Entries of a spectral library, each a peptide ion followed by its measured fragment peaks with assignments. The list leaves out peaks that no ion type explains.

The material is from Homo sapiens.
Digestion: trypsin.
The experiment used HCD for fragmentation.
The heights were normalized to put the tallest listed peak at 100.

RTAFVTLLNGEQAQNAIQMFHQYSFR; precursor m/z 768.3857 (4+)
<pre>
101.071[13] <Q immonium>
120.081[18] <F immonium>
175.119[12] <y1>
187.144[15] <TL-CO internal>
215.139[14] <TL internal>
329.686[17] <b6-H2O++>
386.228[14] <b7-H2O++>
409.219[15] <y3>
476.261[18] <b4>
537.308[13] <b10++>
572.282[19] <y4>
575.329[31] <b5>
658.366[48] <b6-H2O>
676.376[58] <b6>
700.340[24] <y5>
761.465[29] <a7>
771.367[13] <y12++>
771.869[17] <y12++ 13C>
789.460[100] <b7>
826.887[14] <y13-NH3++>
835.397[13] <y13++>
837.398[41] <y6>
870.915[21] <y14++>
874.549[16] <a8>
902.545[36] <b8>
926.435[15] <y15-NH3++>
984.466[32] <y7>
1016.587[12] <b9>
1115.506[30] <y8>
1202.648[12] <b11>
1243.565[50] <y9>
1356.648[21] <y10>
1427.685[12] <y11>
</pre>
Match confidence: 0.99